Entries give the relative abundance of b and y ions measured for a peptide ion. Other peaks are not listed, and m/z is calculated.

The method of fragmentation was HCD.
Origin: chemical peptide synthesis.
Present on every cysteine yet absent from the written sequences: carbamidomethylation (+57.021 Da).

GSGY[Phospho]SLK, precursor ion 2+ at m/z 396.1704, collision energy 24
ion at 145.061, 32 (b2)
ion at 147.113, 13 (y1)
ion at 260.197, 6 (y2)
ion at 324.144, 6 (y5^2)
ion at 347.229, 10 (y3)
ion at 367.660, 57 (y6^2)
ion at 590.259, 16 (y4)
ion at 645.228, 1 (b6)
ion at 647.280, 100 (y5)
ion at 734.312, 1 (y6)

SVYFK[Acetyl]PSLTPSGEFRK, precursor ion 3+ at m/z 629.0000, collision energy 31
ion at 187.108, 24 (b2)
ion at 350.171, 13 (b3)
ion at 362.193, 2 (y6^2)
ion at 410.719, 40 (y7^2)
ion at 450.282, 9 (y3)
ion at 461.243, 8 (y8^2)
ion at 497.239, 3 (b4)
ion at 517.785, 3 (y9^2)
ion at 561.301, 6 (y10^2)
ion at 579.325, 2 (y4)
ion at 609.828, 64 (y11^2)
ion at 636.346, 10 (y5)
ion at 667.345, 3 (b5)
ion at 694.880, 41 (y12^2)
ion at 723.378, 18 (y6)
ion at 768.414, 7 (y13^2)
ion at 820.431, 100 (y7)
ion at 849.946, 15 (y14^2)
ion at 921.479, 25 (y8)
ion at 1034.563, 8 (y9)
ion at 1121.595, 10 (y10)
ion at 1218.648, 73 (y11)
ion at 1388.753, 2 (y12)

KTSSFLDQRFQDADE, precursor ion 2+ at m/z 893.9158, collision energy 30
ion at 148.060, 11 (y1)
ion at 230.150, 38 (b2)
ion at 263.087, 28 (y2)
ion at 317.182, 17 (b3)
ion at 334.124, 4 (y3)
ion at 404.214, 9 (b4)
ion at 449.151, 6 (y4)
ion at 551.282, 17 (b5)
ion at 577.210, 11 (y5)
ion at 605.814, 4 (b10^2)
ion at 664.366, 21 (b6)
ion at 669.844, 26 (b11^2)
ion at 724.278, 6 (y6)
ion at 727.357, 83 (b12^2)
ion at 762.876, 32 (b13^2)
ion at 779.393, 79 (b7)
ion at 820.389, 79 (b14^2)
ion at 880.380, 21 (y7)
ion at 907.452, 4 (b8)
ion at 1008.438, 100 (y8)
ion at 1063.553, 9 (b9)
ion at 1123.465, 47 (y9)
ion at 1210.621, 9 (b10)
ion at 1236.549, 36 (y10)
ion at 1338.680, 4 (b11)
ion at 1383.618, 11 (y11)
ion at 1470.650, 4 (y12)
ion at 1557.682, 2 (y13)